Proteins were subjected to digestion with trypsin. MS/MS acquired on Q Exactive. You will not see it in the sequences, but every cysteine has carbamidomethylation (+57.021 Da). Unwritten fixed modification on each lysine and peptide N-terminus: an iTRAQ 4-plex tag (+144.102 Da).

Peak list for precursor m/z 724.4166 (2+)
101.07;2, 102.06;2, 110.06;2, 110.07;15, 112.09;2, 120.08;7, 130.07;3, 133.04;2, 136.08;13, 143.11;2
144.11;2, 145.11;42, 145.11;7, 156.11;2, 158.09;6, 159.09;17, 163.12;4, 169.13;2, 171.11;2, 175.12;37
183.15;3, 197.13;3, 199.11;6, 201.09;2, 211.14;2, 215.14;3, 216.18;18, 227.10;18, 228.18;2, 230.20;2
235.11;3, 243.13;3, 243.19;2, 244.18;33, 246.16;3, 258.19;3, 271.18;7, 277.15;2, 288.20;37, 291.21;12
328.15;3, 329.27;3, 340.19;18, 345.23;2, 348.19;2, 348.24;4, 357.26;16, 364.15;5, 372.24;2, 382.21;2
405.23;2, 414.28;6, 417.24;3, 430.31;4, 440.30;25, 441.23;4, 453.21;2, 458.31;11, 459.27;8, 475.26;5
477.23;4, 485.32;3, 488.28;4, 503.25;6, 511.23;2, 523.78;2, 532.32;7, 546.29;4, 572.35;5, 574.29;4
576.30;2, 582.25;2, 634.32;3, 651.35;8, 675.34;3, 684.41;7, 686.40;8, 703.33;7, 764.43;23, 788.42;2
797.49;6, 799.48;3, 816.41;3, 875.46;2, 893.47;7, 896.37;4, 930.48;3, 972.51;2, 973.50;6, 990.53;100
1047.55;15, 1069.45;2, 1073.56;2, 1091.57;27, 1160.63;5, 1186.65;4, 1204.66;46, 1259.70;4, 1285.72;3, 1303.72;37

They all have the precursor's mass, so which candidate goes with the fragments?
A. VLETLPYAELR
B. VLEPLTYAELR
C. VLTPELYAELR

C fits best.

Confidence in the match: very strong, 99%
Fragment annotation: 990.53 y_8 | 1204.66 y_10 | 145.11 cleaved tag | 175.12 y_1 | 288.20 y_2 | 244.18 b_1 | 1091.57 y_9 | 440.30 b_3-H2O | 764.43 y_6 | 227.10 internal PE | 340.19 internal PEL | 216.18 a_1 | 357.26 b_2 | 136.08 imm Y | 458.31 b_3 | 651.35 y_5 | 893.47 y_7 | 271.18 y_2-NH3 | 703.33 internal PELYAE | 684.41 b_5 | 503.25 internal PELY | 158.09 y_1-NH3 | 973.50 y_8-NH3 | 199.11 internal TP | 797.49 b_6 | 1160.63 b_9 | 364.15 internal YAE | 430.31 a_3 | 574.29 internal PELYA | 441.23 internal LTPE | 488.28 y_4 | 477.23 internal ELYA | 546.29 y_9²⁺ | 1186.65 y_10-H2O | 215.14 internal LT | 634.32 y_5-NH3 | 235.11 internal YA | 328.15 internal TPE | 417.24 y_3 | 243.13 internal EL | 329.27 a_2 | 197.13 internal LT-H2O | 201.09 internal AE | 972.51 y_8-H2O | 1073.56 y_9-H2O | 875.46 y_7-H2O | 102.06 imm E | 277.15 internal LY | 112.09 imm R-NH3 | 348.19 internal LYA | 171.11 internal TP-CO